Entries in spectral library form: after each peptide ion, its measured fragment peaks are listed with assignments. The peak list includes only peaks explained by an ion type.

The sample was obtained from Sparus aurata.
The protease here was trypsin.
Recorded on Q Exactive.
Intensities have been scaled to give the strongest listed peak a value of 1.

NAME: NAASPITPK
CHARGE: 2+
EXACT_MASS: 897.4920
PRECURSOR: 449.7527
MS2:
70.066;1.00 (imm. P)
74.061;0.09 (imm. T)
84.081;0.34 (imm. K-NH3)
86.097;0.51 (imm. L/I)
87.056;0.16 (a1)
129.102;0.25 (y1-H2O)
130.086;0.13 (y1-NH3)
147.113;0.18 (y1)
158.092;0.43 (a2)
186.087;0.25 (b2)
240.097;0.08 (b3-NH3)
244.165;0.22 (y2)
257.124;0.08 (b3)
345.213;0.11 (y3)
555.349;0.15 (y5)
642.381;0.11 (y6)
713.416;0.08 (y7)
$$$$
Conf.: firm